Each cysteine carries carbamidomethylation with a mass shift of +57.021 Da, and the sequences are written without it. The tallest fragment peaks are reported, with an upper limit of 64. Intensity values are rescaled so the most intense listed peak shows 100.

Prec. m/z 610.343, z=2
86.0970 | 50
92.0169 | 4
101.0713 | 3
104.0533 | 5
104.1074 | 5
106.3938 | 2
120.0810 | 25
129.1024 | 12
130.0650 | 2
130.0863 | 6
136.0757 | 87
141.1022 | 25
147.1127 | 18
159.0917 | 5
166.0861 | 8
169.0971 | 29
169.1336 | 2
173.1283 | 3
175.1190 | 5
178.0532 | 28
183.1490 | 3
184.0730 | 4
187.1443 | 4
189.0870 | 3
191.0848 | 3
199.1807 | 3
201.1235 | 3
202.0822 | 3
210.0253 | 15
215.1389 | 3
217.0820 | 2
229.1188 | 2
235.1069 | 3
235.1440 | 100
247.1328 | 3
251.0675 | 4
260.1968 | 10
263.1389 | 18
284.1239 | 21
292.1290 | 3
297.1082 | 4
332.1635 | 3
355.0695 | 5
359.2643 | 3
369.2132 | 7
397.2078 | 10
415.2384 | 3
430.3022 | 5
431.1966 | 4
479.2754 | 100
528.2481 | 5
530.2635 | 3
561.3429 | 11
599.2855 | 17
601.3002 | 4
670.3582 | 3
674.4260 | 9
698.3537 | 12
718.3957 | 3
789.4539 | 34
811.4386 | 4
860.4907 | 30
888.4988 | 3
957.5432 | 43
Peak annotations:
| m/z | ion |
|---|---|
| 86.0970 | Imm-L/I |
| 104.0533 | Imm-M |
| 129.1024 | y1-H2O |
| 130.0863 | y1-NH3 |
| 136.0757 | Imm-Y |
| 141.1022 | internal-PA-CO |
| 147.1127 | y1 |
| 169.0971 | internal-PA |
| 201.1235 | internal-DI-CO |
| 229.1188 | internal-DI |
| 235.1440 | a2 |
| 260.1968 | y2 |
| 263.1389 | b2 |
| 284.1239 | internal-PAD |
| 359.2643 | y3 |
| 397.2078 | internal-PADI |
| 415.2384 | internal-IMAV |
| 430.3022 | y4 |
| 431.1966 | internal-ADIM |
| 479.2754 | y9++ |
| 528.2481 | b5-H2O |
| 561.3429 | y5 |
| 599.2855 | internal-PADIMA |
| 674.4260 | y6 |
| 789.4539 | y7 |
| 860.4907 | y8 |
| 957.5432 | y9 |
Sequence: YVPADIMAVLK
Certainty: very strong
Modifications: none
Chemical formula: C57H94N12O15S
Bond coverage: 9 of 10
Organism: Porites lobata
Measured neutral mass: 1218.671 Da
Stretches of unproven order: Y1-V2

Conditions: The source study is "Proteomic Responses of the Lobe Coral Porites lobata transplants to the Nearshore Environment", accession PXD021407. The sample derives from Porites lobata. Sample details: material: coral fragment; extract: host S9 post-mitochondrial protein fraction, tryptic digest. Protein cleavage by trypsin. Tandem mass spectra were obtained on Q Exactive by means of HCD fragmentation.